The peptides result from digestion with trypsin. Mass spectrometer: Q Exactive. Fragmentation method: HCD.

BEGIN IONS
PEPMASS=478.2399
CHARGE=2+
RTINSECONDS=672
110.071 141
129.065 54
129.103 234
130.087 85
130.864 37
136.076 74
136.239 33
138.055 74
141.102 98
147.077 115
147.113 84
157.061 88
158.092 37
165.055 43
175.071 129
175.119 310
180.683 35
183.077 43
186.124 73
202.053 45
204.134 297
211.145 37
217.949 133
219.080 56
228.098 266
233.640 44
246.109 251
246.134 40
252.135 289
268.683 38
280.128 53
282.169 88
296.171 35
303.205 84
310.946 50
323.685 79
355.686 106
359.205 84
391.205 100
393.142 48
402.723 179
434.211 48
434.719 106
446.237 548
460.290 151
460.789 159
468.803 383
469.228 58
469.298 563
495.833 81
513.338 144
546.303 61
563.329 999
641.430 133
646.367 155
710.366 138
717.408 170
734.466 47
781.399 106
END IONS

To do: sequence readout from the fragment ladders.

Taking the precursor at m/z 478.2399 with its charge of 2+, we get a neutral mass of 954.465 Da.

Reading from the C-terminal end, the y series starts at water plus a proton (19.018):
y1 175.119: +156.101 = R
y(n) 563.329: +388.210 = a gap (residues unknown)
y(n) 710.366: +147.037 = M(+15.99)
y(n) 781.399: +71.033 = A
The last y ion falls 174.07 short of MH+, which corresponds to a mass that would fit S + S

b series from the N-terminal end, starting value H+ (1.007):
b2 175.071: +174.064 = a mass that would fit S + S
b3 246.109: +71.038 = A
b4 393.142: +147.033 = M(+15.99)

Sequence with mass gaps: <174.064>AM[Oxidation]<388.210>R.

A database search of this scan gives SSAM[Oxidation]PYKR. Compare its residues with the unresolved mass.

- SS: calculated 174.064, observed 174.064
- PYK: calculated 388.211, observed 388.210
Peptide mass: 954.459 Da (calculated).

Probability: 99%
Fragment annotation: 136.076 immonium Y, 147.077 a_2, 157.061 b_2-H2O, 158.092 y_1-NH3, 175.071 b_2, 175.119 y_1, 228.098 b_3-H2O, 246.109 b_3, 282.169 y_4++, 323.685 y_5-CH4SO++, 355.686 y_5++, 359.205 y_6-CH4SO++, 391.205 y_6++, 393.142 b_4, 402.723 y_7-CH4SO++, 434.719 y_7++, 446.237 parent-CH4SO++, 469.228 parent-H2O++, 546.303 y_4-NH3, 563.329 y_4, 646.367 y_5-CH4SO, 710.366 y_5, 717.408 y_6-CH4SO, 781.399 y_6